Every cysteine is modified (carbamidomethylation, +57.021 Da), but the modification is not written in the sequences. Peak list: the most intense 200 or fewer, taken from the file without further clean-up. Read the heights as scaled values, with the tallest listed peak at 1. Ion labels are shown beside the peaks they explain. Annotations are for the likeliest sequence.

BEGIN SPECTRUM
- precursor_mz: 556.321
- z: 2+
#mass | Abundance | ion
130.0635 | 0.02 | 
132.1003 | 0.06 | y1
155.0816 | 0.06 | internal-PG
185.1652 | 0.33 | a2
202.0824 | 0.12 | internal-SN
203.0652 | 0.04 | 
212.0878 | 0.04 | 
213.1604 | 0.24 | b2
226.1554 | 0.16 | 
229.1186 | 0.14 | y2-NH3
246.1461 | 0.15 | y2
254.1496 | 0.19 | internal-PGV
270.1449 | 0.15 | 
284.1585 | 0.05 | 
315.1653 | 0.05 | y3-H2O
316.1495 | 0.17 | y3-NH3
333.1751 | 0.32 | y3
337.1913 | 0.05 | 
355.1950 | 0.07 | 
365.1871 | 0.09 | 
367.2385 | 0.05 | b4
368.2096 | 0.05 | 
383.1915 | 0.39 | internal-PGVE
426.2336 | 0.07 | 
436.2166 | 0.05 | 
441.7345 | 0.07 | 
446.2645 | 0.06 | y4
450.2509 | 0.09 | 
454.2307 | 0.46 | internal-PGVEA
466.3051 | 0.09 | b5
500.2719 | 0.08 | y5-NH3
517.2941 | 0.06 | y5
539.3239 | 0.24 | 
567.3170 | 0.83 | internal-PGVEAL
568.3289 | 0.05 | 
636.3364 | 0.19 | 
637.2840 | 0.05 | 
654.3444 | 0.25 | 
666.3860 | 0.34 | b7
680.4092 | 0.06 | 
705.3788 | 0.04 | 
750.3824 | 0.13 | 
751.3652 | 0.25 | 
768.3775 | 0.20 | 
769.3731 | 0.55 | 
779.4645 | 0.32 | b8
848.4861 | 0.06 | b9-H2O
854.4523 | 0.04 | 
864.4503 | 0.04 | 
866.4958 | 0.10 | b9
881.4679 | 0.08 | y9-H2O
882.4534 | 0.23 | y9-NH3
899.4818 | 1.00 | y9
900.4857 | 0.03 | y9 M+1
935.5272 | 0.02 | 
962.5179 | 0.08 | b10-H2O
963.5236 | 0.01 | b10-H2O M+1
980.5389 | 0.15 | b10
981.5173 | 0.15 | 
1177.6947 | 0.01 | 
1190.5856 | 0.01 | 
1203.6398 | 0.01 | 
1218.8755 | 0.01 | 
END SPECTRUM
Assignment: VLPGVEALSNL (confident)
Formula: C50H86N12O16
Explained intensity: 66%
Bond coverage: 8 of 10
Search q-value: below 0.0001
From protein: Phosphoglycerate kinase 2 (PGK2, Q6RI85)
Location: 407-417
Observed mass: 1110.627 Da
Residues the ladder does not order: V1-L2, P3-G4

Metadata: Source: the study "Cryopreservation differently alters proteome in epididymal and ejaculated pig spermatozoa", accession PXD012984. Taxon: Sus scrofa domesticus. Conditions of this sample: material: spermatozoa. Proteins were subjected to digestion with trypsin. Acquired on TripleTOF 5600.